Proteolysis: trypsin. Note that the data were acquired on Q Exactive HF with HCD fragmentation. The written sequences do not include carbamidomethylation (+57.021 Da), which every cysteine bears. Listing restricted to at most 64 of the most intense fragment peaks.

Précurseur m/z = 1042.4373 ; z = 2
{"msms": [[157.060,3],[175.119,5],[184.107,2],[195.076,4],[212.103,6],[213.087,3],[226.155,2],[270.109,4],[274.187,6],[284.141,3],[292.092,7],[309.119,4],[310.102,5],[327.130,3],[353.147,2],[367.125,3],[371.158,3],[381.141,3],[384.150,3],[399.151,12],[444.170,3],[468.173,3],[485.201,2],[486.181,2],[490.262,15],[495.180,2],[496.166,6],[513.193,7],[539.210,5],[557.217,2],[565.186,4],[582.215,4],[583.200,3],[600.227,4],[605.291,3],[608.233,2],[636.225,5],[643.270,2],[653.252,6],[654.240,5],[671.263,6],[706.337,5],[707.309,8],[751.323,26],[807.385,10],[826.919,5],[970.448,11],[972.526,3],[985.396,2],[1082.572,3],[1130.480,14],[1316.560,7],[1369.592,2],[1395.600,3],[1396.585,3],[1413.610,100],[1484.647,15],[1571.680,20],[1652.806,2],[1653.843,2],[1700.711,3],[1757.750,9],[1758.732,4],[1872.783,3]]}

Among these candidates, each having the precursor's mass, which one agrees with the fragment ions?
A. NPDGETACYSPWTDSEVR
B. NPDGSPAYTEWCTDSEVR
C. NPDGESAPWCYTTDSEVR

NPDGESAPWCYTTDSEVR, candidate C. Looking at matched b and y ions, we get 14 for A, 12 for B and 22 for C.

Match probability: 99%
Peak identities:
- 175.119: y1
- 274.187: y2
- 490.262: y4
- 605.291: y5
- 706.337: y6
- 807.385: y7
- 970.448: y8
- 1130.480: y9
- 1316.560: y10
- 1413.610: y11
- 707.309: y11^2
- 1484.647: y12
- 1571.680: y13
- 1700.711: y14
- 1757.750: y15
- 1872.783: y16
- 212.103: b2
- 327.130: b3
- 384.150: b4
- 513.193: b5
- 600.227: b6
- 671.263: b7
- 1395.600: y11-18
- 1396.585: y11-17
- 195.076: b2-17
- 309.119: b3-18
- 310.102: b3-17
- 367.125: b4-17
- 495.180: b5-18
- 496.166: b5-17
- 582.215: b6-18
- 583.200: b6-17
- 653.252: b7-18
- 654.240: b7-17
- 184.107: a2
- 485.201: a5
- 643.270: a7
- 213.087: int PD
- 270.109: int PDG
- 284.141: int PW
- 399.151: int PDGE
- 444.170: int PWC
- 486.181: int PDGES
- 557.217: int PDGESA